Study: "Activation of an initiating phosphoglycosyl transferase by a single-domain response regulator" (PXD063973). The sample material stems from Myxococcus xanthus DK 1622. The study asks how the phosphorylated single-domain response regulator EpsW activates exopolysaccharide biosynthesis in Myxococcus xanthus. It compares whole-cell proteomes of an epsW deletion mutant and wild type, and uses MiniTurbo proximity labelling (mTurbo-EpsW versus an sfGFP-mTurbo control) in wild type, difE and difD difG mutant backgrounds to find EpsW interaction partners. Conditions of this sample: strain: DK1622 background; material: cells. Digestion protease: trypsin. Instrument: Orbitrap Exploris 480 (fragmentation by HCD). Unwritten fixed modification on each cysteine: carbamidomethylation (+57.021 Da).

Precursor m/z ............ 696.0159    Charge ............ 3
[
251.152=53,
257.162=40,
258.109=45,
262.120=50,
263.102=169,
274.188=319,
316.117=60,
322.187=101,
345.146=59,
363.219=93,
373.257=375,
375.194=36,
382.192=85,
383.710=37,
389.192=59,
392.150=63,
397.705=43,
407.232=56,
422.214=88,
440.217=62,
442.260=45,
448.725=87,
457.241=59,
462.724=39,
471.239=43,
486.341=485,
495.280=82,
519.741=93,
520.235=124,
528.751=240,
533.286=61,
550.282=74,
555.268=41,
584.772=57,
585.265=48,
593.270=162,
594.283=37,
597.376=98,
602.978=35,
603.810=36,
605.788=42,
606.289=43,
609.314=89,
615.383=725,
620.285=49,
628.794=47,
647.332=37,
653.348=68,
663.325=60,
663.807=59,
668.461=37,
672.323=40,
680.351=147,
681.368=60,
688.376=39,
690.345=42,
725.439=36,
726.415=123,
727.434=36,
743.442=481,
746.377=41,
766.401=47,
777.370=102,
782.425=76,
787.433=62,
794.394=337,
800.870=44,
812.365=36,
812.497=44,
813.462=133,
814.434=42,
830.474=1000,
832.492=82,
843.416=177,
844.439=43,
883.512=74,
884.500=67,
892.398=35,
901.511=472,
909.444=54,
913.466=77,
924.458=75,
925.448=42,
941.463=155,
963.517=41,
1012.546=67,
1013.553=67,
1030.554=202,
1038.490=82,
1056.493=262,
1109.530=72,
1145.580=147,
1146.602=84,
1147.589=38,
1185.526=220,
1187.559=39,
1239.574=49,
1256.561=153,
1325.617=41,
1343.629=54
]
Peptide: FPHLNANFDEASQELVVR (prob. 0.99)
Mods: none; Calculated mass: 2085.0280 Da; Explained intensity: 71%; Cleavages seen: 13 of 17; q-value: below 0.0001; Species: Myxococcus xanthus; Observed mass: 2085.026 Da; Stretches of unproven order: F1-H3, L4-N5, V17-R18
Labelled peaks:
251.152 int. HL
257.162 y2-NH3
258.109 int. QE
262.120 int. NF
263.102 int. FD
274.188 y2
363.219 y6-H2O++
373.257 y3
382.192 b3
389.192 b7-NH3++
397.705 b7++
407.232 y7-NH3++
462.724 b8-NH3++
471.239 b8++
486.341 y4
519.741 b9-H2O++
520.235 b9-NH3++
528.751 b9++
533.286 int. PHLNA
593.270 b10++
597.376 y5-H2O
609.314 b5
615.383 y5
628.794 b11++
663.325 b6-NH3
680.351 b6
690.345 precursor-NH3+++
725.439 y6-H2O
726.415 y6-NH3
743.442 y6
766.401 a7
777.370 b7-NH3
794.394 b7
830.474 y7
901.511 y8
913.466 a8
941.463 b8
1012.546 y9-H2O
1013.553 y9-H2O iso1
1030.554 y9
1038.490 b9-H2O
1056.493 b9
1145.580 y10
1185.526 b10
1256.561 b11